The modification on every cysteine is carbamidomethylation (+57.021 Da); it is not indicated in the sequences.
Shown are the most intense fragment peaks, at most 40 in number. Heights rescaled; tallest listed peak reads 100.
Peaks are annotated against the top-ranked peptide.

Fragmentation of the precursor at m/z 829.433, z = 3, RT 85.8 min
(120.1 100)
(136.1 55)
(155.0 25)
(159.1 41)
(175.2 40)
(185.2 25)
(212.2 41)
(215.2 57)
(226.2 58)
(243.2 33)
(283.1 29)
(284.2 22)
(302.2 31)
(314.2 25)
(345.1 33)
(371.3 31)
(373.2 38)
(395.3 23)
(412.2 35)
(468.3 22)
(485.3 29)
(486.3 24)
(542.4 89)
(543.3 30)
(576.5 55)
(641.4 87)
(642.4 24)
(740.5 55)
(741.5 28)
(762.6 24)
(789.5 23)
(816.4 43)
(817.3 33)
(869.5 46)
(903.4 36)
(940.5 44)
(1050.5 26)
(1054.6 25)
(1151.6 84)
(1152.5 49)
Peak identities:
- imm. F, 120.1
- y5, 542.4
- y6, 641.4
- y11, 1151.6
- y7, 740.5
- y11(2+), 576.5
- y11 M+1, 1152.5
- y8, 869.5
- y9, 940.5
- b8, 816.4
- y1, 175.2
- y4(2+), 243.2
- y3, 371.3
- y5 M+1, 543.3
- y4, 485.3
- y7 M+1, 741.5
- y20(2+), 1050.5
- b2, 185.2
- y10, 1054.6
- y6 M+1, 642.4
- y15(2+), 762.6
- b5-H2O or y4-NH3, 468.3
Call: IATTVMQAFPGAFPNAEVVGNPVR, probability 0.99
Modified residues: none
Share of listed intensity explained: 61%
Bonds covered: 14 of 23
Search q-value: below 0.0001
Residues the ladder does not order: I1-A2, V5-A8, P10-F13, P22-V23

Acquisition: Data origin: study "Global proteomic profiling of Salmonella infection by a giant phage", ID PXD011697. Source species: Salmonella phage SPN3US. Sample conditions: material: cells; medium: M9CA medium with glucose. The digest was prepared with trypsin. MS instrument: Orbitrap Fusion Lumos. Fragment masses are of low resolution, good to about 0.5 m/z.